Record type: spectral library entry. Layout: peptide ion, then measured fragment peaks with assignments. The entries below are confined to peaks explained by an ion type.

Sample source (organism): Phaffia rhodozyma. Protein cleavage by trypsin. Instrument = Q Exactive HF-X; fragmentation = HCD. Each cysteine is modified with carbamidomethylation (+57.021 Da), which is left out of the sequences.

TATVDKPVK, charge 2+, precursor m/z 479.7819
129.102 / 23% = y(1)-H2O;
130.086 / 12% = y(1)-NH3;
145.097 / 100% = a(2);
147.113 / 25% = y(1);
173.092 / 67% = b(2);
173.128 / 22% = internal TV-CO;
183.113 / 2% = internal TV-H2O;
197.128 / 3% = internal PV;
201.123 / 9% = internal TV;
244.129 / 16% = internal DK;
246.181 / 3% = y(2);
256.129 / 11% = b(3)-H2O;
274.139 / 13% = b(3);
316.150 / 7% = internal TVD;
325.223 / 7% = y(3)-H2O;
343.216 / 2% = y(6)(2+);
343.234 / 37% = y(3);
355.197 / 5% = b(4)-H2O;
384.734 / 14% = y(7)-H2O(2+);
393.739 / 35% = y(7)(2+);
420.253 / 11% = y(8)-H2O(2+);
429.258 / 14% = y(8)(2+);
440.250 / 10% = internal VDKP;
444.246 / 3% = internal TVDK;
453.318 / 3% = y(4)-H2O;
470.224 / 3% = b(5)-H2O;
470.777 / 19% = precursor-H2O(2+);
471.329 / 26% = y(4);
488.236 / 2% = b(5);
568.345 / 4% = y(5)-H2O;
586.356 / 44% = y(5);
685.424 / 31% = y(6);
768.462 / 4% = y(7)-H2O;
786.471 / 77% = y(7);
794.443 / 3% = b(8)-H2O;
812.453 / 3% = b(8);
857.508 / 8% = y(8)
Certainty: 99%

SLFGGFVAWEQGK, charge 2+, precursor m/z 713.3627
120.081 / 74% = immonium F;
129.102 / 8% = y(1)-H2O;
130.086 / 4% = y(1)-NH3;
147.113 / 9% = y(1);
159.092 / 3% = immonium W;
173.128 / 100% = a(2);
177.102 / 6% = internal FG-CO;
201.123 / 51% = b(2);
204.134 / 14% = y(2);
205.097 / 13% = internal FG;
258.123 / 5% = internal AW;
262.118 / 21% = internal FGG;
314.182 / 9% = y(3)-H2O;
315.166 / 14% = y(3)-NH3;
330.183 / 4% = b(3)-H2O;
332.192 / 22% = y(3);
348.192 / 6% = b(3);
361.186 / 6% = internal GGFV;
387.166 / 3% = internal AWE;
409.186 / 8% = internal FGGF;
443.223 / 9% = y(4)-H2O;
444.187 / 4% = internal WEQ;
444.224 / 10% = b(5)-H2O;
461.235 / 26% = y(4);
591.290 / 4% = b(6)-H2O;
647.314 / 32% = y(5);
718.352 / 55% = y(6);
817.419 / 31% = y(7);
964.488 / 11% = y(8);
1021.509 / 19% = y(9);
1078.530 / 44% = y(10);
1225.598 / 24% = y(11)
Certainty: 99%

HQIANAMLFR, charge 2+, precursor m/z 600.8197
110.071 / 100% = immonium H;
120.081 / 32% = immonium F;
175.119 / 55% = y(1);
248.113 / 11% = b(2)-H2O;
249.098 / 37% = b(2)-NH3;
266.124 / 52% = b(2);
361.198 / 16% = b(3)-H2O;
379.208 / 14% = b(3);
751.393 / 17% = y(6);
822.429 / 50% = y(7);
935.513 / 94% = y(8);
1063.571 / 55% = y(9)
Certainty: 99%